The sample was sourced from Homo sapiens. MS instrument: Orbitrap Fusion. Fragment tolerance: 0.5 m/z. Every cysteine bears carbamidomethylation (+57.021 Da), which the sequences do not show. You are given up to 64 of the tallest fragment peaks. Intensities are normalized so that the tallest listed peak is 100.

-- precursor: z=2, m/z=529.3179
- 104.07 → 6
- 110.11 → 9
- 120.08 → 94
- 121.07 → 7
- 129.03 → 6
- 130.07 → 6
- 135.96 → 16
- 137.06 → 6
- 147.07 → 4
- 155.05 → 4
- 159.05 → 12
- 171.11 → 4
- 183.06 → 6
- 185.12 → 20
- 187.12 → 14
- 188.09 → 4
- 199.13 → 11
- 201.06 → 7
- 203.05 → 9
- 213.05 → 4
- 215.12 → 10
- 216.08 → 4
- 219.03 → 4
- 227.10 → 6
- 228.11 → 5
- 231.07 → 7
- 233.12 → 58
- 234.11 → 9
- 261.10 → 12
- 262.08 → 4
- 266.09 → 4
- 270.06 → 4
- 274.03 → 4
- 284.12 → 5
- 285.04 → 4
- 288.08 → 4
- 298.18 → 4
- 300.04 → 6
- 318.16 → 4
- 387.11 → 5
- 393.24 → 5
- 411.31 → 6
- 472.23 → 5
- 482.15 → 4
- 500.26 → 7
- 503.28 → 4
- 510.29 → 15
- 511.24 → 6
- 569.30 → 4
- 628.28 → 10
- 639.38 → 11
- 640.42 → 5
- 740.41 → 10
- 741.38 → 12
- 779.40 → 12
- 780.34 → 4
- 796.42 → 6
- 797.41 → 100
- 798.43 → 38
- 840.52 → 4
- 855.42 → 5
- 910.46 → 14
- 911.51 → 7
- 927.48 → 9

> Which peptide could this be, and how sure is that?
FLGTEVLLR(+10.01)
P(correct): 99%

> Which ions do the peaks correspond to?
185.12 = y1; 233.12 = a2; 261.10 = b2; 298.18 = y2; 300.04 = b3-H2O; 318.16 = b3; 393.24 = y3-H2O; 411.31 = y3; 510.29 = y4; 511.24 = y4 13C; 639.38 = y5; 640.42 = y5 13C; 740.41 = y6; 779.40 = y7-H2O; 797.41 = y7; 798.43 = y7 13C; 855.42 = b8-H2O; 910.46 = y8; 911.51 = y8 13C

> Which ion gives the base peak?
The identity of the m/z 797.41 peak is y7: the last 7 residues (GTEVLLR), charge 1+.

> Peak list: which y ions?
y1, y2, y3, y4, y5, y6, y7 and y8.

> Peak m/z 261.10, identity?
It is b2 at m/z 261.10: the first 2 residues (FL), charge 1+.